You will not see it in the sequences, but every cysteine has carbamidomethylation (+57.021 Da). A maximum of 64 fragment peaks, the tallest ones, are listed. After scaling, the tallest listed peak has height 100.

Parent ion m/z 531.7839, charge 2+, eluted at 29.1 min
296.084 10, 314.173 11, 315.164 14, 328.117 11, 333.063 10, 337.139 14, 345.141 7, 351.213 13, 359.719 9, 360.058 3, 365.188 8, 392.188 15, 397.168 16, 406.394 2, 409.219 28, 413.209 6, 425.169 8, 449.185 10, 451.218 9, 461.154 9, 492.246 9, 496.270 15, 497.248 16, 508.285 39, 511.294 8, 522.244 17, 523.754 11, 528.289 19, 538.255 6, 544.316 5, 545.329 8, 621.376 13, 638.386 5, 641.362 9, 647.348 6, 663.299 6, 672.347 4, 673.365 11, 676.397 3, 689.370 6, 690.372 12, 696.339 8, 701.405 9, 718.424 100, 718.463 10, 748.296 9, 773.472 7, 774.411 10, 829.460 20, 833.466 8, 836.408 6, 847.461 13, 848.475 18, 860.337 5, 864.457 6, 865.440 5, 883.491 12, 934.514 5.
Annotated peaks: 328.117: b3-NH3, 345.141: b3, 359.719: y6^2, 392.188: y3-NH3, 409.219: y3, 425.169: b4-NH3, 508.285: y4, 538.255: b5-NH3, 544.316: internal PIVSF, 621.376: y5, 701.405: y6-NH3, 718.424: y6, 829.460: y7-H2O, 847.461: y7
Putative peptide: TNEPIVSFR (prob. 99%)
Mods: none
Monoisotopic mass: 1061.5506 Da
Precursor mass error: +2.5 ppm
Share of listed intensity explained: 41%
Protein: Multifunctional fusion protein (secF, Q57CH6)
Taxon: Brucella abortus
Order not shown by the fragments: T1-N2, S7-R9

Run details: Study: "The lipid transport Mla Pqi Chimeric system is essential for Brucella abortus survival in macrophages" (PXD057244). The sample was taken from Brucella abortus. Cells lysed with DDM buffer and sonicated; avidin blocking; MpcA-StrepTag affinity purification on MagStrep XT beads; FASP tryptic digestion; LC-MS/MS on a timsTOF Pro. The sample: material: cell lysate; extract: Strep-tag affinity pull-down of MpcA (MagStrep XT beads). Protein cleavage by trypsin. Instrument for these spectra: timsTOF Pro.